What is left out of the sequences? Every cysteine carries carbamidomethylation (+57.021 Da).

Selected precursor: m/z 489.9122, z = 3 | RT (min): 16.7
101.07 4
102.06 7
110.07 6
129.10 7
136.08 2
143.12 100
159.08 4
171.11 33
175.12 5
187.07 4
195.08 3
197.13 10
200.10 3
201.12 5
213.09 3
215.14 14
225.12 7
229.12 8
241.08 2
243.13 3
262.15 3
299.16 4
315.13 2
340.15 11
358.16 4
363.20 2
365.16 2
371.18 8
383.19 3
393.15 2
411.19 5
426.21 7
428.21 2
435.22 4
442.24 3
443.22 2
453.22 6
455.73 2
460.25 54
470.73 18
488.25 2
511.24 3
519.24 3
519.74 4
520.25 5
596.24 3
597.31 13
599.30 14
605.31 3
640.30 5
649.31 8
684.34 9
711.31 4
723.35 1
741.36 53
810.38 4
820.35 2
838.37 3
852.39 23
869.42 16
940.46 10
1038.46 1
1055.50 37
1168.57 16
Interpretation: GIELDAQGSHPTSR
Estimated confidence: 99%
Molecular formula: C60H98N20O23
Calculated monoisotopic mass: 1466.7114 Da
Intensity explained: 81%
Bond coverage: 11 of 13
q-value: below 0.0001
Neutral mass: 1466.715 Da
Matched peaks:
101.07 4 imm. Q
102.06 7 imm. E
110.07 6 imm. H
129.10 7 none
136.08 2 none
143.12 100 a_2
159.08 4 internal DA-CO
171.11 33 b_2
175.12 5 y_1
187.07 4 internal DA
195.08 3 none
197.13 10 none
200.10 3 internal AQ
201.12 5 internal LD-CO
213.09 3 none
215.14 14 internal IE-CO
225.12 7 internal IE-H2O
229.12 8 internal LD
241.08 2 none
243.13 3 internal IE
262.15 3 y_2
299.16 4 y_5++
315.13 2 internal DAQ
340.15 11 internal ELD-H2O
358.16 4 internal ELD
363.20 2 y_3
365.16 2 none
371.18 8 y_7++
383.19 3 none
393.15 2 none
411.19 5 none
426.21 7 y_8-H2O++
428.21 2 internal LDAQ
435.22 4 y_8++
442.24 3 y_4-H2O
443.22 2 y_4-NH3
453.22 6 none
455.73 2 none
460.25 54 y_4
470.73 18 y_9++
488.25 2 none
511.24 3 none
519.24 3 y_10-H2O++
519.74 4 none
520.25 5 none
596.24 3 none
597.31 13 y_5
599.30 14 b_6
605.31 3 none
640.30 5 y_12-H2O++
649.31 8 y_12++
684.34 9 y_6
711.31 4 none
723.35 1 y_7-H2O
741.36 53 y_7
810.38 4 none
820.35 2 none
838.37 3 none
852.39 23 y_8-NH3
869.42 16 y_8
940.46 10 y_9
1038.46 1 y_10-NH3
1055.50 37 none
1168.57 16 y_11

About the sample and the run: Organism(s): Sordaria macrospora. Recorded for this sample: strain: R19027 (wild type); genotype: wild type; genome: PRJNA391581; material: mycelium; time: 7 days; medium: BMM liquid medium; method: trypsin digestion, pH 8. Digestion of the proteins employed trypsin.